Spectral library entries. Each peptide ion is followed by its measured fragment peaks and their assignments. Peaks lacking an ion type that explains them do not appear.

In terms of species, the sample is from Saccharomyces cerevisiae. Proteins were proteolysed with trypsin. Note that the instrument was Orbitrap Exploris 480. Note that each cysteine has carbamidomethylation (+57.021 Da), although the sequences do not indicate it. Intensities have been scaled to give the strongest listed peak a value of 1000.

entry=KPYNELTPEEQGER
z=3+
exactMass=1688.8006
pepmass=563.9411
"Ion m/z","I(rel)","assignment"
"102.0547","73","immonium E"
"136.0754","36","immonium Y"
"171.1131","46","internal TP-CO"
"175.1189","174","y1"
"199.1075","130","internal TP"
"227.1027","173","internal PE"
"304.1591","36","y2"
"356.1435","34","internal PEE"
"361.1826","121","y3"
"371.2080","35","b3-H2O"
"375.1633","53","internal PYN"
"407.1553","35","internal YNE"
"413.6854","86","y7-H2O(2+)"
"415.2047","55","b7-NH3(2+)"
"422.6935","519","y7(2+)"
"423.7223","99","b7(2+)"
"472.2144","38","y4-NH3"
"486.2307","191","b4-NH3"
"489.2411","183","y4"
"503.2630","39","b4"
"600.2686","69","y5-H2O"
"615.2799","59","b5-NH3"
"617.2888","60","internal PYNEL"
"618.2828","409","y5"
"632.3045","447","b5"
"729.3222","138","y6-H2O"
"745.3863","346","b6"
"828.4240","113","b7-H2O"
"844.3794","1000","y7"
"846.4356","228","b7"
"927.4254","58","y8-H2O"
"945.4201","81","y8"
Assignment confidence: 99%

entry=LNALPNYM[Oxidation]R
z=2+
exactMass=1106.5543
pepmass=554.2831
"Ion m/z","I(rel)","assignment"
"136.0755","207","immonium Y"
"175.1192","48","y1"
"186.0872","59","internal NA"
"200.1399","46","a2"
"211.1077","83","b2-NH3"
"212.1025","36","internal PN"
"228.1341","660","b2"
"278.1130","215","internal NY"
"281.1612","38","b3-H2O"
"282.1450","42","b3-NH3"
"299.1724","551","b3"
"316.6628","27","y5-CH4SO(2+)"
"348.6624","62","y5(2+)"
"599.2587","46","y4"
"632.3143","1000","y5-CH4SO"
"696.3139","691","y5"
"745.3951","152","y6-CH4SO"
"809.4021","89","y6"
"816.4368","207","y7-CH4SO"
"880.4268","112","y7"
"994.4624","40","y8"
Assignment confidence: 99%